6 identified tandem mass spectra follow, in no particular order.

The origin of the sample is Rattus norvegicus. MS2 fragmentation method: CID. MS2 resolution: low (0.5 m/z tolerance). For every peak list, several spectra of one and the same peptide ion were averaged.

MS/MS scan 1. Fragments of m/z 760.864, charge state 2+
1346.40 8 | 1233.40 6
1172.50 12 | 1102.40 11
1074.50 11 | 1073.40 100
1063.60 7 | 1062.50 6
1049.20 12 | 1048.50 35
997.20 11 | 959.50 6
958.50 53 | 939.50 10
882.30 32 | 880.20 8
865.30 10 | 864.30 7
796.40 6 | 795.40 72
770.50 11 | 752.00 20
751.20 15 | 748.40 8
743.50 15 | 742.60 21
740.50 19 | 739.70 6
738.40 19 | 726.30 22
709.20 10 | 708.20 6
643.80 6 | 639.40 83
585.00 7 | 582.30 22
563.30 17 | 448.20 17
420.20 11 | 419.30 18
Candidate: FSNVDYGVGYMLR
Estimated probability: 99%
Alternative assignments: none
Monoisotopic mass: 1519.7129 Da
Source protein: Chitinase-3-like protein 1 (Chi3l1, Q9WTV1)
Species: Rattus norvegicus
Peak annotations: {"419.30": "y_3 +MLR", "582.30": "y_4 +Y", "639.40": "y_5 +G", "738.40": "y_6 +V", "795.40": "y_7 +G", "958.50": "y_8 +Y", "1073.40": "y_9 +D", "1172.50": "y_10 +V", "643.80": "y_11 2+ +N", "448.20": "b_4", "563.30": "b_5 +D", "726.30": "b_6 +Y", "882.30": "b_8 +GV", "939.50": "b_9 +G", "1102.40": "b_10 +Y", "1233.40": "b_11 +M", "1346.40": "b_12 +L", "708.20": "b_6-H2O", "709.20": "b_6-NH3", "864.30": "b_8-H2O", "865.30": "b_8-NH3", "752.00": "p-H2O 2+", "796.40": "y_7 isotope", "959.50": "y_8 isotope", "1074.50": "y_9 isotope"}

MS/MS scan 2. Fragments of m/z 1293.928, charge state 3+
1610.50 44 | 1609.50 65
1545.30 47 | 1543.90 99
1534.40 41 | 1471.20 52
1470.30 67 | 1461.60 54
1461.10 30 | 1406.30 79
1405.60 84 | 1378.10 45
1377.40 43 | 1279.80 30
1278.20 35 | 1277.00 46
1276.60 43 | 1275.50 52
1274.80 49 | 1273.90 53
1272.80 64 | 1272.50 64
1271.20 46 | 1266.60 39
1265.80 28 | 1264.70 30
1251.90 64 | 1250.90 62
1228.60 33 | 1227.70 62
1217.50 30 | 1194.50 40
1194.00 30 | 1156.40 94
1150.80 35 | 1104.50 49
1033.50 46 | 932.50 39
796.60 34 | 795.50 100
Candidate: AEVDTFMFEGHDTTASGISWVFYALATHPEHQER
Estimated probability: 90%
Alternative assignments: none
Monoisotopic mass: 3878.7635 Da
Peak annotations: {"795.50": "y_6", "932.50": "y_7 +H", "1033.50": "y_8 +T", "1104.50": "y_9 +A", "1217.50": "y_10 +L", "1377.40": "y_24 2+", "1405.60": "y_25 2+ +G", "1470.30": "y_26 2+ +E", "1543.90": "y_27 2+ +F", "1609.50": "y_28 2+ +M", "1194.50": "y_31 3+ +DTF", "796.60": "y_6 isotope"}

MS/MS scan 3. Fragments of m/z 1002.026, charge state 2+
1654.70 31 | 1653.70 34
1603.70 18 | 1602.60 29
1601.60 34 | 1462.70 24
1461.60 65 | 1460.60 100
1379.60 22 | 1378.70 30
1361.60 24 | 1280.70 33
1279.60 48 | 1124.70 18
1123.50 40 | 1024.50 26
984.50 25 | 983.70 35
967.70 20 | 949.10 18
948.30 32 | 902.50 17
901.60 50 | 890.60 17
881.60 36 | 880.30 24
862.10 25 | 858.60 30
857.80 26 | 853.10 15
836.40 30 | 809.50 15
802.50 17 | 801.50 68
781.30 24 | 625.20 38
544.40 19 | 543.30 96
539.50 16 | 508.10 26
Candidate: C[Pyro-carbamidomethyl]VPSVVVGVVGMGHVPGIEK
Estimated probability: 90%
Alternative assignments: none
Monoisotopic mass: 2002.0380 Da
Peak annotations: {"543.30": "y_5", "836.40": "y_8 +GHV", "1024.50": "y_10 +GM", "1123.50": "y_11 +V", "1279.60": "y_13 +GV", "1378.70": "y_14 +V", "625.20": "b_6", "781.30": "b_8 +VG", "880.30": "b_9 +V", "1361.60": "b_14", "1460.60": "b_15 +V", "508.10": "b_5-H2O", "544.40": "y_5 isotope", "1124.70": "y_11 isotope", "1280.70": "y_13 isotope", "1379.60": "y_14 isotope", "1461.60": "b_15 isotope"}

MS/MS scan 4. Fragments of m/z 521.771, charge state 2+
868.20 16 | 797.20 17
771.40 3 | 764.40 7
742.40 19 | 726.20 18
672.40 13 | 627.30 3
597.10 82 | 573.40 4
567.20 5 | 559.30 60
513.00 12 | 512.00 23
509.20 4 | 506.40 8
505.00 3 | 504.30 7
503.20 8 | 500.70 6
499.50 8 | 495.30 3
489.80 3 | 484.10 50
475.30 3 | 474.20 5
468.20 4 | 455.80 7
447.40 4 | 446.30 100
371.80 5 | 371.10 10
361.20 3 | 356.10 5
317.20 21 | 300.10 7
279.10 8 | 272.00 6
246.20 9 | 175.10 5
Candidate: C[Pyro-carbamidomethyl]QVLLEAAR
Estimated probability: 99%
Alternative assignments: none
Monoisotopic mass: 1041.5277 Da
Source protein: 4-trimethylaminobutyraldehyde dehydrogenase (Aldh9a1, Q9JLJ3)
Species: Rattus norvegicus
Peak annotations: {"175.10": "y_1 +R", "246.20": "y_2 +A", "317.20": "y_3 +A", "446.30": "y_4 +E", "559.30": "y_5 +L", "672.40": "y_6 +L", "771.40": "y_7 +V", "272.00": "b_2 +C[Pyro-carbamidomethyl]Q", "371.10": "b_3 +V", "484.10": "b_4 +L", "597.10": "b_5 +L", "726.20": "b_6 +E", "797.20": "b_7 +A", "868.20": "b_8 +A", "300.10": "y_3-NH3", "447.40": "y_4 isotope"}

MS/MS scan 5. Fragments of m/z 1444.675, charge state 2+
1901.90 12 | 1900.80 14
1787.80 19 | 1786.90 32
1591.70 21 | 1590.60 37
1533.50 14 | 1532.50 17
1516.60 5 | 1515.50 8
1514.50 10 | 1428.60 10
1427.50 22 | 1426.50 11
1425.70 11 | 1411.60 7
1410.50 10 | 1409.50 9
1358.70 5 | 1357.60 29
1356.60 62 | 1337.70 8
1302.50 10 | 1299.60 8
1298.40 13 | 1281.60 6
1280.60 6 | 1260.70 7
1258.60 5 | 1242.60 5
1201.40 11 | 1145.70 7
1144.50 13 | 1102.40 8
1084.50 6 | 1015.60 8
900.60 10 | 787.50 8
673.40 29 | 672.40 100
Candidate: DVASDSGAGIDNPVFSPDEDLDPSILSR
Estimated probability: 90%
Alternative assignments: none
Monoisotopic mass: 2887.3359 Da
Source protein: Sodium/hydrogen exchanger 3 (Slc9a3, P26433)
Species: Rattus norvegicus
Peak annotations: {"672.40": "y_6", "787.50": "y_7 +D", "900.60": "y_8 +L", "1015.60": "y_9 +D", "1144.50": "y_10 +E", "1356.60": "y_12 +PD", "1590.60": "y_14 +FS", "1786.90": "y_16 +PV", "1900.80": "y_17 +N", "1201.40": "y_23 2+", "1258.60": "y_24 2+ +D", "1302.50": "y_25 2+ +S", "1337.70": "y_26 2+ +A", "1102.40": "b_12", "1298.40": "b_14 +PV", "1532.50": "b_16 +FS", "1242.60": "y_11-NH3", "1425.70": "y_13-H2O", "1280.60": "b_14-H2O", "1427.50": "b_15-H2O", "1514.50": "b_16-H2O", "673.40": "y_6 isotope", "1145.70": "y_10 isotope", "1299.60": "b_14 isotope", "1357.60": "y_12 isotope", "1426.50": "y_13-H2O isotope", "1515.50": "b_16-H2O isotope", "1533.50": "b_16 isotope", "1591.70": "y_14 isotope", "1787.80": "y_16 isotope", "1901.90": "y_17 isotope"}

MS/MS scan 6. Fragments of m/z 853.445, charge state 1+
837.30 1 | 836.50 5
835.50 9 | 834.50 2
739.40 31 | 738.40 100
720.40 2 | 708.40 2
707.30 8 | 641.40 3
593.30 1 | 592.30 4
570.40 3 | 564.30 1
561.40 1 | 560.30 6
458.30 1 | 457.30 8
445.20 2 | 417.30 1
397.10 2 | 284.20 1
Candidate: DPAIYFK
Estimated probability: 99%
Alternative assignments: none
Monoisotopic mass: 852.4382 Da
Source protein: Calreticulin (Calr, P18418)
Species: Rattus norvegicus
Peak annotations: {"457.30": "y_3 +YFK", "570.40": "y_4 +I", "641.40": "y_5 +A", "738.40": "y_6 +P", "560.30": "b_5", "707.30": "b_6 +F", "835.50": "p-H2O", "458.30": "y_3 isotope", "561.40": "b_5 isotope", "708.40": "b_6 isotope", "739.40": "y_6 isotope"}